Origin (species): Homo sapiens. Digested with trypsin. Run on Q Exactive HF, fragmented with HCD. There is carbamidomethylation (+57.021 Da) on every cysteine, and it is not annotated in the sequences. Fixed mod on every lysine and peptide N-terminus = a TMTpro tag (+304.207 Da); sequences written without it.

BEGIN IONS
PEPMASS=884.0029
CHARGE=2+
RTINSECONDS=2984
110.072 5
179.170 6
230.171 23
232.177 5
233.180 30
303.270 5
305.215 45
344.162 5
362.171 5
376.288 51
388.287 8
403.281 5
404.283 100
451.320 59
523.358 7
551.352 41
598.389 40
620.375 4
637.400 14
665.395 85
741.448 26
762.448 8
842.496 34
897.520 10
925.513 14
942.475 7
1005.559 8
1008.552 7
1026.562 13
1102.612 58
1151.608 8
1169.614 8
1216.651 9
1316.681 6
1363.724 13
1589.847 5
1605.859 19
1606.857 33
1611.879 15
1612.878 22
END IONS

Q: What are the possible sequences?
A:
* VFNPYTE(me)FK (0.90)

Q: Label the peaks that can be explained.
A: 451.320 y_1+, 598.389 y_2+, 741.448 y_3+, 842.496 y_4+, 1005.559 y_5+, 1102.612 y_6+, 1216.651 y_7+, 1363.724 y_8+, 404.283 b_1+, 551.352 b_2+, 665.395 b_3+, 762.448 b_4+, 925.513 b_5+, 1026.562 b_6+, 1169.614 b_7+, 1316.681 b_8+, 1008.552 b_6-H2O+, 1151.608 b_7-H2O+, 376.288 a_1+, 523.358 a_2+, 637.400 a_3+, 897.520 a_5+, 344.162 int(PYT-H2O), 362.171 int(PYT), 305.215 tag ion

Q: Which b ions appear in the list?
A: b1, b2, b3, b4, b5, b6, b7 and b8.

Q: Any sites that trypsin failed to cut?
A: None present.